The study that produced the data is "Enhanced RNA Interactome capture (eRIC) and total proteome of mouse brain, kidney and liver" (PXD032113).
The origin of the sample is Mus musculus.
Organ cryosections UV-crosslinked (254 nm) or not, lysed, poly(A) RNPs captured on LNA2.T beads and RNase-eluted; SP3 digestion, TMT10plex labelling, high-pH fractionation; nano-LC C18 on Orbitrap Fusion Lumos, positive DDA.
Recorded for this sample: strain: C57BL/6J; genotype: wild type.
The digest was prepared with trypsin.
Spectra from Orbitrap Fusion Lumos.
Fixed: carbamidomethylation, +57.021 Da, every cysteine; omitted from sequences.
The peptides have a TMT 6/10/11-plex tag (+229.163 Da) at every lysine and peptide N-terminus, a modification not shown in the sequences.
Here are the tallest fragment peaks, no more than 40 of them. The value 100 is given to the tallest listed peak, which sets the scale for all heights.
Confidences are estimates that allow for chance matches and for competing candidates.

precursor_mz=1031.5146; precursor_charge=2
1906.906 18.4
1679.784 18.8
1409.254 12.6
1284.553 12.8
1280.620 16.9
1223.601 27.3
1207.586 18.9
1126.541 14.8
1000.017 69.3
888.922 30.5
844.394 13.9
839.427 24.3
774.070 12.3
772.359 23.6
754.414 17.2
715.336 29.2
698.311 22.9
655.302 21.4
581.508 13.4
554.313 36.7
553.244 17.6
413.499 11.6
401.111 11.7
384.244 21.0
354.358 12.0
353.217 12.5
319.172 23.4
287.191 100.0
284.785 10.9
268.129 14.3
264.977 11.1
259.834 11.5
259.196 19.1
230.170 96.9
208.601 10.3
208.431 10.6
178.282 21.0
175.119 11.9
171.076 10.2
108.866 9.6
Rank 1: GPP[+15.9949]GPMGPP[+15.9949]GLAGPP[+15.9949]GESGR (70%)
What each peak is: b1 at 287.191, cleaved tag at 230.170, b4 at 554.313, y7 at 715.336, y13 at 1223.601, b7 at 839.427, y8 at 772.359, y3 at 319.172, y7-NH3 at 698.311, b2 at 384.244, a1 at 259.196, PP[+15.9949]GPMG internal at 553.244, y14 at 1280.620, y12 at 1126.541, PP[+15.9949]G internal at 268.129, y1 at 175.119, P[+15.9949]G internal at 171.076